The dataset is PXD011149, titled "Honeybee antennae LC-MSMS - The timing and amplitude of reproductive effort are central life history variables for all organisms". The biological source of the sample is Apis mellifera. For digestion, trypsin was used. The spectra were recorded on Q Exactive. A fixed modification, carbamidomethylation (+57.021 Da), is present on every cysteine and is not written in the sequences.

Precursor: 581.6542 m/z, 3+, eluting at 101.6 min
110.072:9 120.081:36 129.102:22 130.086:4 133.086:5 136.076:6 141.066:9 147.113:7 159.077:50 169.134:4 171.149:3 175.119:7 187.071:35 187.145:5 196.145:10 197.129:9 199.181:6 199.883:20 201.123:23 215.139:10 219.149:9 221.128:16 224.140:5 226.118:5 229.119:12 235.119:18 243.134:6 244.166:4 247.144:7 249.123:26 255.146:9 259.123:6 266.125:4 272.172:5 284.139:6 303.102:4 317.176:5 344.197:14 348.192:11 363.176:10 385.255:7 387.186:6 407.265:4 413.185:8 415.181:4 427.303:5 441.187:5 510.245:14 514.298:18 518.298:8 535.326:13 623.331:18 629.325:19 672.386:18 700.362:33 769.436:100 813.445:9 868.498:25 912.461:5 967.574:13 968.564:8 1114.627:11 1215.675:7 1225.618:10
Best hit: DADILTFVVPHQFIK - near certain, 99%
Matched intensity: 71%
Bond coverage: 11 of 14
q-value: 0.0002
Precursor neutral mass: 1741.941 Da
Identified fragments: imm H (110.072) | imm F (120.081) | y1-H2O (129.102) | y1-NH3 (130.086) | y1 (147.113) | a2 (159.077) | VP-CO internal (169.134) | b2 (187.071) | LT-CO internal (187.145) | VP internal (197.129) | DI-CO internal (201.123) | LT internal (215.139) | FV-CO internal (219.149) | TF-CO internal (221.128) | DI internal (229.119) | PH internal (235.119) | FV internal (247.144) | TF internal (249.123) | HQ internal (266.125) | TFV internal (348.192) | PHQ internal (363.176) | a4 (387.186) | y3 (407.265) | b4 (415.181) | PHQF internal (510.245) | y4-NH3 (518.298) | y4 (535.326) | PHQFI internal (623.331) | b6 (629.325) | y5 (672.386) | y6 (769.436) | y7 (868.498) | y8 (967.574) | y9 (1114.627) | y10 (1215.675)